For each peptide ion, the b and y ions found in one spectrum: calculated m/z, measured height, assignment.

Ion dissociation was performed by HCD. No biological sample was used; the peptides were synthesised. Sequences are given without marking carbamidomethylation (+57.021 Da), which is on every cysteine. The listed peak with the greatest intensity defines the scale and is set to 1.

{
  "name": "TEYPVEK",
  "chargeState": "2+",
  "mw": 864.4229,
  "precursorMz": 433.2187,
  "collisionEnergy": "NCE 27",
  "peak_list": [[147.113, 0.040, "y1"], [231.098, 0.550, "b2"], [236.642, 0.030, "y4(2+)"], [276.155, 0.160, "y2"], [318.174, 0.040, "y5(2+)"], [375.224, 0.070, "y3"], [472.277, 0.570, "y4"], [635.340, 1.000, "y5"], [764.383, 0.170, "y6"]]
}

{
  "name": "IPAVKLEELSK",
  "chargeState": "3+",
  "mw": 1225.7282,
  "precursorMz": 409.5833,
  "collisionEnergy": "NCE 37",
  "peak_list": [[147.113, 0.620, "y1"], [234.145, 1.000, "y2"], [347.229, 0.370, "y3"], [423.750, 0.300, "y7(2+)"], [476.271, 0.280, "y4"], [508.803, 0.100, "y9(2+)"], [605.314, 0.460, "y5"], [718.398, 0.950, "y6"], [846.493, 0.540, "y7"], [945.562, 0.110, "y8"], [1016.599, 0.070, "y9"]]
}

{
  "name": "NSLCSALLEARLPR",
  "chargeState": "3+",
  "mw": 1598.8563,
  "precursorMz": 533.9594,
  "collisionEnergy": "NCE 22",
  "peak_list": [[202.082, 0.190, "b2"], [306.701, 0.020, "y5(2+)"], [315.166, 0.120, "b3"], [371.222, 0.010, "y6(2+)"], [427.764, 0.030, "y7(2+)"], [475.197, 0.020, "b4"], [484.306, 0.040, "y8(2+)"], [519.825, 0.090, "y9(2+)"], [563.341, 0.350, "y10(2+)"], [643.356, 1.000, "y11(2+)"], [699.898, 0.620, "y12(2+)"], [743.414, 0.090, "y13(2+)"]]
}

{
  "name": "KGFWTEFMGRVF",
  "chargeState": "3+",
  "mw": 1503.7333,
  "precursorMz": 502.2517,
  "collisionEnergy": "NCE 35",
  "peak_list": [[166.086, 0.100, "y1"], [186.124, 0.020, "b2"], [260.139, 0.020, "b4(2+)"], [265.155, 0.040, "y2"], [305.163, 0.070, "y5(2+)"], [333.192, 0.060, "b3"], [378.697, 0.040, "y6(2+)"], [421.256, 0.020, "y3"], [478.277, 1.000, "y4"], [519.271, 0.090, "b4"], [609.318, 0.650, "y5"], [620.319, 0.100, "b5"], [620.800, 0.020, "b10(2+)"], [749.362, 0.230, "b6"], [756.386, 0.330, "y6"], [885.429, 0.040, "y7"], [896.430, 0.080, "b7"]]
}

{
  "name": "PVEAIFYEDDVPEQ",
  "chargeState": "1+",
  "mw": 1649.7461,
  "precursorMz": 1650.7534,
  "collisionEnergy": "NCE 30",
  "peak_list": [[147.076, 0.040, "y1"], [197.128, 0.150, "b2"], [326.171, 0.410, "b3"], [373.172, 0.300, "y3"], [397.208, 1.000, "b4"], [510.292, 0.510, "b5"], [657.361, 0.380, "b6"], [820.424, 0.120, "b7"], [949.467, 0.120, "b8"], [1064.494, 0.100, "b9"], [1179.520, 0.320, "b10"], [1278.589, 0.060, "b11"]]
}

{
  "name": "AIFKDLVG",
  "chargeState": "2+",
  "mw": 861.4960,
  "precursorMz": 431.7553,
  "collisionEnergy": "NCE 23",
  "peak_list": [[175.108, 0.060, "y2"], [185.128, 0.300, "b2"], [332.197, 0.010, "b3"], [339.695, 0.020, "y6(2+)"], [344.705, 0.020, "b6(2+)"], [394.239, 0.020, "b7(2+)"], [396.237, 0.040, "y7(2+)"], [531.314, 0.080, "y5"], [678.382, 1.000, "y6"], [688.403, 0.960, "b6"], [787.471, 0.070, "b7"], [791.466, 0.010, "y7"]]
}